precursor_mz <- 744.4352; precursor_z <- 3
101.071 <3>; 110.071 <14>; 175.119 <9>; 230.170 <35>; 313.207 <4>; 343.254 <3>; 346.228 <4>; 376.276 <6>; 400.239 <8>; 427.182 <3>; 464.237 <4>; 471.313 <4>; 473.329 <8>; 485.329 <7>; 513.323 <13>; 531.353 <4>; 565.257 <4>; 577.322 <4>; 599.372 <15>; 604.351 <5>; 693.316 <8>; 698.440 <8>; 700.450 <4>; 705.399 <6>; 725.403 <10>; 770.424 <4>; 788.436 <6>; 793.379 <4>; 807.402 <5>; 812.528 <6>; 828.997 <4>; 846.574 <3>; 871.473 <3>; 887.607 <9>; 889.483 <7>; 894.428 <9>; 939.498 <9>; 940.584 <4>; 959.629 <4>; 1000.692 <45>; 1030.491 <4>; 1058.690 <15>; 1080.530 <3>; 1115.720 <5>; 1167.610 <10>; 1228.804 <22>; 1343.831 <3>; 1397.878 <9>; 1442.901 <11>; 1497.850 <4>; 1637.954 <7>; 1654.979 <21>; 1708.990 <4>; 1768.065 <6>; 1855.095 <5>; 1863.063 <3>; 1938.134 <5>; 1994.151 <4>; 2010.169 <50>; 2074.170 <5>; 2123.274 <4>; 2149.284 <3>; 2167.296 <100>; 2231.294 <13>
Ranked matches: {"[TMT6plex]-M[Oxidation]SLPDVDLDLK[TMT6plex]GPK[TMT6plex]": 0.99}
PTMs: a TMT 6/10/11-plex tag on the N-terminus, oxidation on M1, a TMT 6/10/11-plex tag on K11 and a TMT 6/10/11-plex tag on K14 | Calculated mass: 2230.2851 Da | Mass error: -0.6 ppm | Cleavages seen: 11 of 13 | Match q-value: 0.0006 | Organism: Homo sapiens | Precursor neutral mass: 2230.284 Da
Labelled peaks: intact tag (230.170) | y1 (376.276) | b2-CH4SO (400.239) | int(PDVD) (427.182) | b2 (464.237) | y2 (473.329) | y3-NH3 (513.323) | b3 (577.322) | b5-CH4SO (725.403) | b12-NH3++ (871.473) | y4 (887.607) | b7-CH4SO (939.498) | y5 (1000.692) | y6 (1115.720) | b9-CH4SO (1167.610) | y7 (1228.804) | y8 (1343.831) | y9 (1442.901) | y11-NH3 (1637.954) | y11 (1654.979) | y12 (1768.065) | y13 (1855.095) | parent (2231.294)

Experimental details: Sample species: Homo sapiens. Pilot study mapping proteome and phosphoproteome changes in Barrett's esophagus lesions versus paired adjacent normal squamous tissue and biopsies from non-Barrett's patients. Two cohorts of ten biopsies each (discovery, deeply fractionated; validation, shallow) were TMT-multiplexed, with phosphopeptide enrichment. Recorded for this sample: material: esophageal biopsy; multiplexed: Barrett's esophagus, paired adjacent normal and non-Barrett's control biopsies. The peptides result from digestion with trypsin. Spectrometer: Q Exactive HF-X. Processing: isotope clusters collapsed and converted to charge 1; other peaks left as measured.